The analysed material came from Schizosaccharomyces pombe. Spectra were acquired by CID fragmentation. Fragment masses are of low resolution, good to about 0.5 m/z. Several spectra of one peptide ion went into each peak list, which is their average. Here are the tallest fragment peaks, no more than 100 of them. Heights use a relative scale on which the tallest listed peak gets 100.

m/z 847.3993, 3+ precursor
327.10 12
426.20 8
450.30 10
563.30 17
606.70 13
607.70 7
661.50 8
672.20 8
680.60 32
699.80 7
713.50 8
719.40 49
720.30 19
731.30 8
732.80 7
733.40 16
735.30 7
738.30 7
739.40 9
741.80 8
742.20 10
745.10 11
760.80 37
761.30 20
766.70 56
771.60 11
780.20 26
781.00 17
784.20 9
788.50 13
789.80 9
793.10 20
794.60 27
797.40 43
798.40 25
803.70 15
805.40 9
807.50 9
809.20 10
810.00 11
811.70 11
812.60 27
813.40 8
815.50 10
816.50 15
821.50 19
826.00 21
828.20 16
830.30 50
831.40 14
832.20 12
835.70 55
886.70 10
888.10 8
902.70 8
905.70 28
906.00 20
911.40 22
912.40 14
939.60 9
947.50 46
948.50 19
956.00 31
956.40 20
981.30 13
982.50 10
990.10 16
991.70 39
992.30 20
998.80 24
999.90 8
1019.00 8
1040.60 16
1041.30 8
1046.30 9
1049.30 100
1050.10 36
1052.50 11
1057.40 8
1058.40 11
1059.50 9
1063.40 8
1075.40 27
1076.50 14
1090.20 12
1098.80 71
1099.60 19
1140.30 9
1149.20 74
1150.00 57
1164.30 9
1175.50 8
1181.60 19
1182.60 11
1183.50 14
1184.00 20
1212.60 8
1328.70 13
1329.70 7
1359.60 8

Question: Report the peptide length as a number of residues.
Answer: 22 residues long.

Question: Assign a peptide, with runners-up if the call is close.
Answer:
1) NETVDATHLAEFHQVEGVIC(cam)DR (0.99)

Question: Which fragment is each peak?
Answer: y3 (450.30), y4 (563.30), y6 (719.40), y8 (947.50), y9 (1075.40), y10 (1212.60), y11 (1359.60), y11++ (680.60), y12++ (745.10), y15++ (905.70), y16++ (956.00), y17++ (991.70), y18++ (1049.30), y18+++ (699.80), y19++ (1098.80), y19+++ (732.80), y20++ (1149.20), y20+++ (766.70), b7 (731.30), b10 (1052.50), b11 (1181.60), b12 (1328.70), b13++ (733.40), b14++ (797.40), b16++ (911.40), b19++ (1046.30), b21++ (1183.50), y9-H2O (1057.40), b3-H2O (327.10), b16-H2O++ (902.70), y6 M+1 (720.30), y8 M+1 (948.50), y9 M+1 (1076.50), b11 M+1 (1182.60), b12 M+1 (1329.70)

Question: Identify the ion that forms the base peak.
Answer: Identity of m/z 1049.30: y18++ - the last 18 residues (DATHLAEFHQVEGVICDR), charge 2+.